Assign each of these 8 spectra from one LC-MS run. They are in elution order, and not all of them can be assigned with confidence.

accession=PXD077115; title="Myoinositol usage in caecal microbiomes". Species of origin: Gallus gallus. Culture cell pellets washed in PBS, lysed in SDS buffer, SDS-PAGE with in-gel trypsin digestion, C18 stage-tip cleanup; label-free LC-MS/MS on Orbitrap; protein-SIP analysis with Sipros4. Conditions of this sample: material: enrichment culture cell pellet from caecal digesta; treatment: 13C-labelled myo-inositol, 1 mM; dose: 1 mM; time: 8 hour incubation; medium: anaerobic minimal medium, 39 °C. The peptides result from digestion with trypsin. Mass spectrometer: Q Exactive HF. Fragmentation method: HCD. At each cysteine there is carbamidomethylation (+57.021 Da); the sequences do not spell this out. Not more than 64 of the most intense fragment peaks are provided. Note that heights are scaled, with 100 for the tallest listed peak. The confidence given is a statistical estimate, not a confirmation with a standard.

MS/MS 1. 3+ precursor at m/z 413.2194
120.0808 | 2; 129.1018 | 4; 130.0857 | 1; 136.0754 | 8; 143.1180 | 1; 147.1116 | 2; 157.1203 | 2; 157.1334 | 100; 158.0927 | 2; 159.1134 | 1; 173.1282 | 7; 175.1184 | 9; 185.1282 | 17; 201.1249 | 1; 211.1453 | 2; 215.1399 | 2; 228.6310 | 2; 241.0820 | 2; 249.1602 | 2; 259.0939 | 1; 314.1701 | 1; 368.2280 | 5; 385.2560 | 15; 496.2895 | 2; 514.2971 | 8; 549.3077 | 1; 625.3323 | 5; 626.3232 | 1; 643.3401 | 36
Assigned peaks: no ion series assigned
Best candidate: unidentified

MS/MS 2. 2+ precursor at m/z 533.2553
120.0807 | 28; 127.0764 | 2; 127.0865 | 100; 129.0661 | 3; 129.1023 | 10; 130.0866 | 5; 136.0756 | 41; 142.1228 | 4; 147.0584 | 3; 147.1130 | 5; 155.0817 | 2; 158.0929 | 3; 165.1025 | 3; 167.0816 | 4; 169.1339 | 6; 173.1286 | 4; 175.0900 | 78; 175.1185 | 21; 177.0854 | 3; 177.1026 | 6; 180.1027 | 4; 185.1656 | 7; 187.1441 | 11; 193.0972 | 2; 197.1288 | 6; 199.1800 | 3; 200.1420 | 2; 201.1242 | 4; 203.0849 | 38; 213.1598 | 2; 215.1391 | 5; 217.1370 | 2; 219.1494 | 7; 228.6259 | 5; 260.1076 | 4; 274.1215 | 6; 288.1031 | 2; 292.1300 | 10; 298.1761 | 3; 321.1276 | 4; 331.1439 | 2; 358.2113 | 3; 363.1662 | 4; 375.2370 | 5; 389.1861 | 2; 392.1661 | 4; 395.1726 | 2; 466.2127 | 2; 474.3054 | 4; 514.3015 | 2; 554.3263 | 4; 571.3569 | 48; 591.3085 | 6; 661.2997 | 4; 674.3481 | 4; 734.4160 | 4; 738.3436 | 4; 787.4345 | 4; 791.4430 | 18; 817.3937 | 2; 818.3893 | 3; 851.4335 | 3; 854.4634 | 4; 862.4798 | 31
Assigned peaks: no ion series assigned
Best candidate: no confident match

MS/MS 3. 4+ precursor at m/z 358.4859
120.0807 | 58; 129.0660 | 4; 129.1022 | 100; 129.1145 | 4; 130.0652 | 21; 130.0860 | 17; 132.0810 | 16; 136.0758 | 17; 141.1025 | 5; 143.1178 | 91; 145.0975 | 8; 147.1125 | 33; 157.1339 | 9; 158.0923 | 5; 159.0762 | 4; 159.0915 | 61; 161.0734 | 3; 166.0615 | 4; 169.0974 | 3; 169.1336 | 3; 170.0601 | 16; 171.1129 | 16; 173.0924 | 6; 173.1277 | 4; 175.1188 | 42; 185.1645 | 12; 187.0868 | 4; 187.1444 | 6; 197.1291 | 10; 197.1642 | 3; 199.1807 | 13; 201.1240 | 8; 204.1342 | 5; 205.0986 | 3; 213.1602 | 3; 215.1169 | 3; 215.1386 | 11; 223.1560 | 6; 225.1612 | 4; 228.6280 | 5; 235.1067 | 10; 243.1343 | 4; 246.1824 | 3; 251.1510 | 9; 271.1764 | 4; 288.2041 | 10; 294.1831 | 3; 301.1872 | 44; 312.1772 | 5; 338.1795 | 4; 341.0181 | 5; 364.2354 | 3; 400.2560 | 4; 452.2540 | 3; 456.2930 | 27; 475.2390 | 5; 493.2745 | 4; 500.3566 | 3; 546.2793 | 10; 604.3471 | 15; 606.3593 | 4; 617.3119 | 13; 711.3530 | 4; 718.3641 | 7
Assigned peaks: 175.1188 (y1) | 288.2041 (y2) | 456.2930 (y4) | 158.0923 (y1-NH3) | 271.1764 (y2-NH3) | 225.1612 (b2-NH3) | 169.1336 (b3-H2O++) | 129.1145 (imm. R)
Best candidate: KLIHLEIKPAIR [low]

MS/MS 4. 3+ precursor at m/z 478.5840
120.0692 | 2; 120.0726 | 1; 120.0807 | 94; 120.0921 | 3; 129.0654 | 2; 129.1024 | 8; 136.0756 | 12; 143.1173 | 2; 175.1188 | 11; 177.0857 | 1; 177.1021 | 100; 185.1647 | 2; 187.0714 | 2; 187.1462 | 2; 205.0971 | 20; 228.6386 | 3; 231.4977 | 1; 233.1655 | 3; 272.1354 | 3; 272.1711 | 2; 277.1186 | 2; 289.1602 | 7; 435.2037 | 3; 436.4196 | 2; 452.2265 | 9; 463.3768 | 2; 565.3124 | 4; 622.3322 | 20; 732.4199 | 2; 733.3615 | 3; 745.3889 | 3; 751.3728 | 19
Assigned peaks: 175.1188 (y1) | 289.1602 (y2) | 452.2265 (y3) | 565.3124 (y4) | 272.1354 (y2-NH3) | 435.2037 (y3-NH3) | 120.0807 (b2-H2O++) | 136.0756 (imm. Y)
Best candidate: KQPAVSEEIYNR [high]
PTMs: none; Error: -0.6 ppm; Matched intensity: 41%; Bond coverage: 4 of 11

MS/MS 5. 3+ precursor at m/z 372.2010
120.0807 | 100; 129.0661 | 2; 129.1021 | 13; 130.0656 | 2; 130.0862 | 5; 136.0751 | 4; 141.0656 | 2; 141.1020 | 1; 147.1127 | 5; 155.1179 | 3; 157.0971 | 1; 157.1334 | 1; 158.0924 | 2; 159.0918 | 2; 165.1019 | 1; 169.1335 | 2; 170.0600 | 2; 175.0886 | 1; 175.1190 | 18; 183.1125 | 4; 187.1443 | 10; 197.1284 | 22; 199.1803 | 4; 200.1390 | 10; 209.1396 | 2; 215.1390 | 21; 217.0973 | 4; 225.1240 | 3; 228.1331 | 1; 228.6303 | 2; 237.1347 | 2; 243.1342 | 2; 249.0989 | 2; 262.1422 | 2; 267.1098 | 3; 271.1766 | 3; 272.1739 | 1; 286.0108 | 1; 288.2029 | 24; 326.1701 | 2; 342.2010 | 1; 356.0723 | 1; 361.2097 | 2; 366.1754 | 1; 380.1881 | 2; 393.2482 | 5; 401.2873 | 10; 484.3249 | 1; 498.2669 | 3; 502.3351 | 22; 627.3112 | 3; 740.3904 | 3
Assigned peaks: no ion series assigned
Best candidate: unknown

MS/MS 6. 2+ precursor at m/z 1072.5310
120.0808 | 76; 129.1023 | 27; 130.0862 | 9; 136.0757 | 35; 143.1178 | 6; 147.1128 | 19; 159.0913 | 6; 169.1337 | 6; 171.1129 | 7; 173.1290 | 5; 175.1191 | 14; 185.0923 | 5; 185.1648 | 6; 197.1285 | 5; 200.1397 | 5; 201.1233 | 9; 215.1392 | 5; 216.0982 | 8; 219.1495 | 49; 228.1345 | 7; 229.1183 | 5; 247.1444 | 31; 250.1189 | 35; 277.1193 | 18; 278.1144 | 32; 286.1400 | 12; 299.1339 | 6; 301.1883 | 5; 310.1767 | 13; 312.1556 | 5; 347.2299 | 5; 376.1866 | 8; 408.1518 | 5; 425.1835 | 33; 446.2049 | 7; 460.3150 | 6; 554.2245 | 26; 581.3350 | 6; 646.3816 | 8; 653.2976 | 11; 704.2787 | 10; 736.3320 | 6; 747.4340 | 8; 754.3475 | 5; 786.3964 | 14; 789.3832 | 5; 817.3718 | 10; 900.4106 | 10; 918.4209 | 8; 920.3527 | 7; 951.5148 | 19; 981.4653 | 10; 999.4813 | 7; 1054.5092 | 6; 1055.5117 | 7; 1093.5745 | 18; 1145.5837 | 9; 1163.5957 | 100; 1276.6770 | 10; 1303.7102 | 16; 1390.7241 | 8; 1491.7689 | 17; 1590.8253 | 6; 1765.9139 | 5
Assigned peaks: no ion series assigned
Best candidate: not identified

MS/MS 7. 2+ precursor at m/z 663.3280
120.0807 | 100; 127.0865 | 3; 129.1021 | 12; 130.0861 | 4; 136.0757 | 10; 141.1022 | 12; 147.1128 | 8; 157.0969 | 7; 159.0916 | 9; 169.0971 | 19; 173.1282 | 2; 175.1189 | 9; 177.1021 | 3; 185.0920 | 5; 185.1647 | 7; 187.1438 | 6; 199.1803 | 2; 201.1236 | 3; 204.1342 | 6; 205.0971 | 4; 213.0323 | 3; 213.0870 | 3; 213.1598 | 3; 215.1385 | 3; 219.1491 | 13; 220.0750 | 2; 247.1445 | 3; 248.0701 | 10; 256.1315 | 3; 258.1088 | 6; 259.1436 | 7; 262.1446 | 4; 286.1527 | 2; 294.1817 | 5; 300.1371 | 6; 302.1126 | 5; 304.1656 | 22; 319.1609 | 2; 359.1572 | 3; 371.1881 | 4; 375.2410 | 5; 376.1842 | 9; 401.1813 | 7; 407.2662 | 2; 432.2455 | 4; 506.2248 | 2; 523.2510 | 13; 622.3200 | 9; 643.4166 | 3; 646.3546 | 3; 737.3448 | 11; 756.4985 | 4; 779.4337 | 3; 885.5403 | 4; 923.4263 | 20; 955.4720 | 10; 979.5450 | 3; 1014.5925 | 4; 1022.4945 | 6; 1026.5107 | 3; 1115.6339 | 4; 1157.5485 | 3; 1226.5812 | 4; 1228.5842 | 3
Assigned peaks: no ion series assigned
Best candidate: unknown

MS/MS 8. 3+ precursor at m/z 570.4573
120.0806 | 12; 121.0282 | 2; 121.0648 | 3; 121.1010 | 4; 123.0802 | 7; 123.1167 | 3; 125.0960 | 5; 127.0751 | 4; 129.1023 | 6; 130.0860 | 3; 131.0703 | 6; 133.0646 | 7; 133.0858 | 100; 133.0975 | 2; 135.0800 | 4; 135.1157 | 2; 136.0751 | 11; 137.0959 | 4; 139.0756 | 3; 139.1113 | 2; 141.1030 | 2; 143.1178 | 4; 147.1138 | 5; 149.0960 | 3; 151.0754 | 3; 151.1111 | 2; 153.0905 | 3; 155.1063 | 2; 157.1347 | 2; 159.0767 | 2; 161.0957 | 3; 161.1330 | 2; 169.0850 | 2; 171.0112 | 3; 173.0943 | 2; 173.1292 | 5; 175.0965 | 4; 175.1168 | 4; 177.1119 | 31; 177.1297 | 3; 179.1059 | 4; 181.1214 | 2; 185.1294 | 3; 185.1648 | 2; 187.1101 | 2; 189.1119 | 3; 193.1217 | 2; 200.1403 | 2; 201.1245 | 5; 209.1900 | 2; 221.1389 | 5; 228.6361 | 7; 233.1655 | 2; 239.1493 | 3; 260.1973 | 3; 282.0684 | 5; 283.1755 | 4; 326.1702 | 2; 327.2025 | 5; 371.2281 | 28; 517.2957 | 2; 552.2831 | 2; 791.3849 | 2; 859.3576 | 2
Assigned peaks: no ion series assigned
Best candidate: unknown